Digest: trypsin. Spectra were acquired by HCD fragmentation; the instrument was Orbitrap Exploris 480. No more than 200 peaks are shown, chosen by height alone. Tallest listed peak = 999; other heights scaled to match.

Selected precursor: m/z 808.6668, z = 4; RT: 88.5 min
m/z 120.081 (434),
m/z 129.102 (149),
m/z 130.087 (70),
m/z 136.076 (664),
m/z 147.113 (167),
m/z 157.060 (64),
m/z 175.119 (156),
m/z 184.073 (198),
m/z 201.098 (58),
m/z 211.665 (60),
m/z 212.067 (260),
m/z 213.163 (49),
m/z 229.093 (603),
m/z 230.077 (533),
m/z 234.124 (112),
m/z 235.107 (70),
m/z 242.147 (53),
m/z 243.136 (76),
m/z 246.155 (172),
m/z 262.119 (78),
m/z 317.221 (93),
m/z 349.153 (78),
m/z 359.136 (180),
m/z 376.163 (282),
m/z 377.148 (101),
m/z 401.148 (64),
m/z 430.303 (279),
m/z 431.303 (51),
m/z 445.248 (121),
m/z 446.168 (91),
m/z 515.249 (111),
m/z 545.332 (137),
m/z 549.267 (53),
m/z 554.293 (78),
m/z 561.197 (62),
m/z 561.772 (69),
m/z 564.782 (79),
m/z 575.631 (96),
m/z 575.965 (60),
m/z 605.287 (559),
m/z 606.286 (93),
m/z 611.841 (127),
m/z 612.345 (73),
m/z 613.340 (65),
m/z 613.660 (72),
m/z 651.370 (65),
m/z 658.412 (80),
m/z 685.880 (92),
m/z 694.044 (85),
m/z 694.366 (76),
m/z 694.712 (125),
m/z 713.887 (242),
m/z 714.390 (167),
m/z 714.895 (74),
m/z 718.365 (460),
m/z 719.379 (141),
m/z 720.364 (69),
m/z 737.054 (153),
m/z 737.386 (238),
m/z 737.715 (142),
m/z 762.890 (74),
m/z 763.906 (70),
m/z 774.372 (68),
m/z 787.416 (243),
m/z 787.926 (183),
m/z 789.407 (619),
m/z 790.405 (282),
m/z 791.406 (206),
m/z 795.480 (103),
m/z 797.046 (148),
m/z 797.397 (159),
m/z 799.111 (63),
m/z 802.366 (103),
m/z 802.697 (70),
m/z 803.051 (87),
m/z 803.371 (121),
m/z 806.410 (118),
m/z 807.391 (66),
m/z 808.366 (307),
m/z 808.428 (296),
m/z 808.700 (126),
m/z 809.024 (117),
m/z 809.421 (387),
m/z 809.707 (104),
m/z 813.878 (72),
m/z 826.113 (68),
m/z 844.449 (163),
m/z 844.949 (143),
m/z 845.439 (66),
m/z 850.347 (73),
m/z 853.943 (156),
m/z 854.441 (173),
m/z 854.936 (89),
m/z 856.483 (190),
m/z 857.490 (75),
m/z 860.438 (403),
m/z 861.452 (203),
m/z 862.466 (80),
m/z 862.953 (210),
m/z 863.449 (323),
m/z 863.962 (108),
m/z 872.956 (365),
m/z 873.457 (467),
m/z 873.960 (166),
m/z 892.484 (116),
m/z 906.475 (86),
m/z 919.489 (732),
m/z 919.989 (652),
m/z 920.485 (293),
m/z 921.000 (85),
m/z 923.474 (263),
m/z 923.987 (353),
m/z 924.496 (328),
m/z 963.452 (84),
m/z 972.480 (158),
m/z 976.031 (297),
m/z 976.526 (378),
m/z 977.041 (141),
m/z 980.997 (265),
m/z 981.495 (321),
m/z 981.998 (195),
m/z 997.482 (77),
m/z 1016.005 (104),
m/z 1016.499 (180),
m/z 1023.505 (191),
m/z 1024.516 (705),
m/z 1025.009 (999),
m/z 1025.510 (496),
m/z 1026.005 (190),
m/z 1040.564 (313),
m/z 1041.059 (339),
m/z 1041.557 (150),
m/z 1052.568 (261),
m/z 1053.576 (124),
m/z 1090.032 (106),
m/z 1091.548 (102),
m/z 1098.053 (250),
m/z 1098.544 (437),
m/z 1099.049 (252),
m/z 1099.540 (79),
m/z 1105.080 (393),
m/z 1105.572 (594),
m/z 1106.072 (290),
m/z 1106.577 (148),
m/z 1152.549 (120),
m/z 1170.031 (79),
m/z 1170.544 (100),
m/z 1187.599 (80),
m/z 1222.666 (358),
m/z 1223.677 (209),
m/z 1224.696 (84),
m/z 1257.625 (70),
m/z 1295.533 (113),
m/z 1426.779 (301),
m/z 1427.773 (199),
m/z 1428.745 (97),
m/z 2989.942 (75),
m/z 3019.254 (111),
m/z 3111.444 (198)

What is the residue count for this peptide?
A total of 30 residues.

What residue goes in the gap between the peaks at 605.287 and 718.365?
The residue matching the gap of 113.078 is leucine or isoleucine (L/I), residue mass 113.084.

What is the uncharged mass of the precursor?
3230.638 Da. Working: subtract the proton mass 1.00728 from the m/z, then multiply by 4.

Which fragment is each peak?
175.119 = y1 +R; 246.155 = y2 +A; 445.248 = y4 +QA; 605.287 = y5 +C(cam); 718.365 = y6 +L; 789.407 = y7 +A; 860.438 = y8 +A; 1023.505 = y9 +Y; 1152.549 = y10 +E; 554.293 = b6; 762.890 = b15^2; 806.410 = b16^2 +S; 862.953 = b17^2 +L; 575.631 = b17^3; 919.489 = b18^2 +L; 613.340 = b18^3; 976.031 = b19^2 +L; 1040.564 = b20^2 +E; 694.044 = b20^3; 1105.080 = b21^2 +E; 737.054 = b21^3; 1257.625 = b24^2 +YAA; 972.480 = b27^3 +LC(cam)Q; 845.439 = y15-18^2; 1105.572 = y19-18^2; 787.416 = b9-18; 797.397 = b16-18^2; 853.943 = b17-18^2; 120.081 = imm F; 136.076 = imm Y; 575.965 = b17^3+i; 606.286 = y5+i; 737.386 = b21^3+i; 737.715 = b21^3+2i; 790.405 = y7+i; 791.406 = y7+2i; 854.441 = b17-18^2+i; 854.936 = b17-18^2+2i; 863.449 = b17^2+i; 919.989 = b18^2+i; 920.485 = b18^2+2i; 976.526 = b19^2+i; 1041.059 = b20^2+i; 1041.557 = b20^2+2i; 1106.072 = y19-18^2+i; 1106.577 = y19-18^2+2i

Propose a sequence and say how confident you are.
APSGLQGPPQAHHFVSLLLEEYAALC(cam)QAAR (secure)
Apparently also in the isolation window: NNFSDTGNFGFGIQEHIDLGIK/3 at m/z 808.39, with 147.113 = y1; 229.093 = b2; 317.221 = y3; 376.163 = b3; 430.303 = y4; 545.332 = y5; 658.412 = y6; 1052.568 = y9; 1426.779 = y13